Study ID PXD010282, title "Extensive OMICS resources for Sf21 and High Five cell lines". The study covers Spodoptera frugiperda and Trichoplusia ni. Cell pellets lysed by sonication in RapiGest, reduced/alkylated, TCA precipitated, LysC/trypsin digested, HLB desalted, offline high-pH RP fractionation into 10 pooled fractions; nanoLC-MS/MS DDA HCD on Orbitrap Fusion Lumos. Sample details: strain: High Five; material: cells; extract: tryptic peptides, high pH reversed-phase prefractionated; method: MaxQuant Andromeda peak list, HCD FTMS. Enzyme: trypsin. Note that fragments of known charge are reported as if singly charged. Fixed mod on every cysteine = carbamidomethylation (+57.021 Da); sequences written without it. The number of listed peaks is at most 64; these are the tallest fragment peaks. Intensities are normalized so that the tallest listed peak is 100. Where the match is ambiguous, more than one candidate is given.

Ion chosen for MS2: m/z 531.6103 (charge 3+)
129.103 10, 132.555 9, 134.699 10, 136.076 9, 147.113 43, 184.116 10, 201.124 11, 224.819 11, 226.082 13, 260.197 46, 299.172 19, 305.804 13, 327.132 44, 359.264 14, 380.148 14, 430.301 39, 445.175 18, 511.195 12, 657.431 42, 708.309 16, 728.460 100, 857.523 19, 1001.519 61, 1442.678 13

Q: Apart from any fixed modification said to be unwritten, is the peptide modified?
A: No reportable modification.

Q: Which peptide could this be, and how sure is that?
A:
  ENTYDLEANLAVLK, 0.99

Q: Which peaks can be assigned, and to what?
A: y1 = 147.113; y2 = 260.197; y3 = 359.264; y4 = 430.301; y6 = 657.431; y7 = 728.460; y8 = 857.523; y1-H2O = 129.103; b2-H2O = 226.082; b3-H2O = 327.132; internal ANL = 299.172; Y immonium = 136.076

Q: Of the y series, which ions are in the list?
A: y1, y2, y3, y4, y6, y7 and y8.

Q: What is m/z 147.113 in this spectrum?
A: m/z: 147.113 | Ion: y1 | Description: the last residue (K), charge 1+

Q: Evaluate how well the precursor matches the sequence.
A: Expected m/z 531.6104; deviation -0.2 ppm.

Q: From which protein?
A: Eukaryotic translation initiation factor 3 subunit K (LOC118281570, A0A2H1VF90, Spodoptera frugiperda), residues 37 to 50; it is shared, with other genes numbering 1.